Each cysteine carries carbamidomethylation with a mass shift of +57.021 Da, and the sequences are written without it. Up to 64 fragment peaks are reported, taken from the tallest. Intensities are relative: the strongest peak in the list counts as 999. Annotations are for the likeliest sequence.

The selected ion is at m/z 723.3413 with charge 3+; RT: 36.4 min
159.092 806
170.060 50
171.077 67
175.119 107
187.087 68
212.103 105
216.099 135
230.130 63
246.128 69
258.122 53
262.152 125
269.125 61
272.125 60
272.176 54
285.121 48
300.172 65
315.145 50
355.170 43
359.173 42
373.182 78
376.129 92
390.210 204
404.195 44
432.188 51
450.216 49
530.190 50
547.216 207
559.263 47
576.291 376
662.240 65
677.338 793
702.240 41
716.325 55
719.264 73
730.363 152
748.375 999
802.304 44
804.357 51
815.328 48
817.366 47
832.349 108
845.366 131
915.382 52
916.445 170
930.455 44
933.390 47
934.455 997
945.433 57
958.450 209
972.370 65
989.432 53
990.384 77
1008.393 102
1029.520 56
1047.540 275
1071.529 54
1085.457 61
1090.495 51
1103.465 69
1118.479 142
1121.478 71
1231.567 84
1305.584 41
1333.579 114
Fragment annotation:
y1: 175.119
y2: 262.152
y3: 390.210
y4: 576.291
y5: 677.338
y6: 748.375
y7: 934.455
y8: 1047.540
b10: 1008.393
b11: 1121.478
y3-NH3: 373.182
y4-NH3: 559.263
y6-H2O: 730.363
y7-H2O: 916.445
y8-H2O: 1029.520
b2-H2O: 171.077
b3-H2O: 272.125
b10-H2O: 990.384
b11-H2O: 1103.465
int. PN: 212.103
int. QS: 216.099
int. WA-CO: 230.130
int. WA: 258.122
int. PNG: 269.125
int. IW-CO: 272.176
int. IW: 300.172
int. WQ: 315.145
int. WAT: 359.173
int. PNGY: 432.188
int. PNGYD: 547.216
int. PNGYDN(deam): 662.240
immonium W: 159.092
Rank 1: TSTPNGYDN(deam)GIIWATWQSR [0.55]; TSTPN(deam)GYDNGIIWATWQSR [0.40]
The doubt is over which residue is modified.

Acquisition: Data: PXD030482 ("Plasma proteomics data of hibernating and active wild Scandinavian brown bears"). Organism(s): Ursus arctos arctos. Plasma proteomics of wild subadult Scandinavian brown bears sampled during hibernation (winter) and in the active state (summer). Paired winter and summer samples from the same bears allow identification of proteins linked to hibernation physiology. Sample conditions: material: blood plasma (EDTA); extract: 50K MWCO filter permeate. Protein cleavage by trypsin. Spectra were recorded on Q Exactive HF using HCD fragmentation.